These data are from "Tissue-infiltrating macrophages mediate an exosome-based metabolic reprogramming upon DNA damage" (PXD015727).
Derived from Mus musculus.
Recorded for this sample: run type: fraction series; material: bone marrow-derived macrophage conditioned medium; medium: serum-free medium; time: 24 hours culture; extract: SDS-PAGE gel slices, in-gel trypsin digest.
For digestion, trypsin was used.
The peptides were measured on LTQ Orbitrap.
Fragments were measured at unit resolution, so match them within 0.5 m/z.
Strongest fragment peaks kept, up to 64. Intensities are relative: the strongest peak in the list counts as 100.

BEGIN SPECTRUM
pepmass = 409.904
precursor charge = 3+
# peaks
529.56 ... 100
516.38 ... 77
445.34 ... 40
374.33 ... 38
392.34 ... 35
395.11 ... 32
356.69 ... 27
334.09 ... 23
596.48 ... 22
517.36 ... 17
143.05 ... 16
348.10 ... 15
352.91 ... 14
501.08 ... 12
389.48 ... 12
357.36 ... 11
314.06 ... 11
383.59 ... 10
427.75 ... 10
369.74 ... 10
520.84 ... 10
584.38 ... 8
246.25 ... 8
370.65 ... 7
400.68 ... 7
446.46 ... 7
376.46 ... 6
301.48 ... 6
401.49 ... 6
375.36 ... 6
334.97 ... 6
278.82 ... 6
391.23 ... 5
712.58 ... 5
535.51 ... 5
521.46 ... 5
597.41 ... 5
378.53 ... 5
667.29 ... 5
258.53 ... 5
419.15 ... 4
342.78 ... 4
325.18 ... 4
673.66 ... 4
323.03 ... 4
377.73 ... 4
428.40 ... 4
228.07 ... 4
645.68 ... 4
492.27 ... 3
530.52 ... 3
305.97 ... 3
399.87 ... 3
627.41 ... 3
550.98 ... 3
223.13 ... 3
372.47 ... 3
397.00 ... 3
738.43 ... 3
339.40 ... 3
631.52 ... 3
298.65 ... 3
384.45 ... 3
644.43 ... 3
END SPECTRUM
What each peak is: 246.25 is y2+; 356.69 is b6++; 374.33 is y3+; 375.36 is y3+ 13C; 383.59 is b7-H2O++; 392.34 is b7++; 427.75 is b8++ or y8-H2O++; 445.34 is y4+; 446.46 is y4+ 13C; 501.08 is y9++; 516.38 is y5+; 517.36 is y5+ 13C; 529.56 is y10++; 584.38 is b5+; 644.43 is y6+
Match: (cam)-LGKEVQAAQAR
ID confidence: favoured
Close rivals: LGKE(cam)VQAAQAR (outside chance)
The peaks do not settle the modification site.